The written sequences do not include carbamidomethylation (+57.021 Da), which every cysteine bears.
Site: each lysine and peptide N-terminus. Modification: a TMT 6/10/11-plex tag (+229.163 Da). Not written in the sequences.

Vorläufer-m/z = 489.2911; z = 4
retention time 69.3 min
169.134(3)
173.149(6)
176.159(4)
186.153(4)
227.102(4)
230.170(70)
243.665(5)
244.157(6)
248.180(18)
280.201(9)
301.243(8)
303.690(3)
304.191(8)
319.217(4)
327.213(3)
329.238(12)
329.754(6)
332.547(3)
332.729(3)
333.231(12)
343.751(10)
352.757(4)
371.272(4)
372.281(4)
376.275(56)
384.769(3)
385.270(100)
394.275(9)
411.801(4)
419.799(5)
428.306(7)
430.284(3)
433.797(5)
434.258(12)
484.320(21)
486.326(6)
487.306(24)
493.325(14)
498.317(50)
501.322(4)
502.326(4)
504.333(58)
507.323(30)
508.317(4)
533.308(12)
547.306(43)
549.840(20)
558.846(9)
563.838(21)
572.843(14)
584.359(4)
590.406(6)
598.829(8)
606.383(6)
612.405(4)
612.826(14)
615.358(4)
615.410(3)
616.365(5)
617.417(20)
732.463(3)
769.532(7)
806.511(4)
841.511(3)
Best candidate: VKT[Phospho]PEMIIQK
Confidence: 99%
Modified residues: phosphorylation on T3
Monoisotopic mass: 1953.1343 Da
Intensity explained: 62%
Bond coverage: 8 of 9
Taxon: Homo sapiens
Neutral mass: 1953.135 Da
Explained peaks: internal PE = 227.10, intact tag = 230.17, y2-NH3^2+ = 244.16, a1 = 301.24, b1 = 329.24, b2^2+ = 343.75, y1 = 376.28, b3-H3PO4^2+ = 385.27, b4-H3PO4^2+ = 433.80, b3^2+ = 434.26, y2-H2O = 486.33, y2-NH3 = 487.31, b5-H3PO4^2+ = 498.32, y2 = 504.33, b5^2+ = 547.31, b6-H3PO4^2+ = 563.84, b6^2+ = 612.83, y3 = 617.42, b3-H3PO4 = 769.53

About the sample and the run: Sample from Homo sapiens. Enzyme: trypsin. Measurements were performed with Q Exactive as the instrument.